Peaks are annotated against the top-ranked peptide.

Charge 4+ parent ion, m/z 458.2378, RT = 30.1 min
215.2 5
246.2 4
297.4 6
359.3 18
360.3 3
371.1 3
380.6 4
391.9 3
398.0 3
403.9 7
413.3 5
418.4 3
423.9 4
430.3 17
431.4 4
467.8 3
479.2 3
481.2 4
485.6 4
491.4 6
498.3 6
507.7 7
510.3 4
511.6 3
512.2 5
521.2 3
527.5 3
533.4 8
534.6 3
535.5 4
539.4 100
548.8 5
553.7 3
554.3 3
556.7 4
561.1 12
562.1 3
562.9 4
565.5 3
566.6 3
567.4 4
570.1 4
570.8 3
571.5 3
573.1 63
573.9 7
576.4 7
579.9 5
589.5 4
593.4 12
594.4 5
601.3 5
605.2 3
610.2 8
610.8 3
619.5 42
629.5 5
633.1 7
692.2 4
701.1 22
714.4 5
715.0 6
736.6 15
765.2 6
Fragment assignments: y15(3+) (539.4); y16(3+) (573.1); b12(2+) (619.5); b13(2+) (701.1); y3 (359.3); y4 (430.3); b14(2+) (736.6); y10(2+) or b11-18(2+) (561.1); y5 (593.4); y5+i (594.4); b2 (215.2); y2 (246.2); y4+i (431.4); y3+i (360.3)
Leading candidate: ITSTYSGHHGPVYALAR - 0.99
Formula: C82H124N24O24; Monoisotopic mass: 1828.9220 Da; Bonds covered: 6 of 16; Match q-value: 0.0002; From protein: Dynein axonemal intermediate chain 2 (DNAI2, F1NQ70); Residues: 356-372; Precursor neutral mass: 1828.922 Da; Order not fixed by the main ion series: S3-V12, A16-R17

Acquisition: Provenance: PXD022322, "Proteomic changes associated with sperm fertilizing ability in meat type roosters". Origin (species): Gallus gallus. Conditions of this sample: material: spermatozoa. The protein sample was treated with trypsin for digestion. For these measurements the instrument was LTQ Orbitrap Velos. Fragment masses are of low resolution, good to about 0.5 m/z.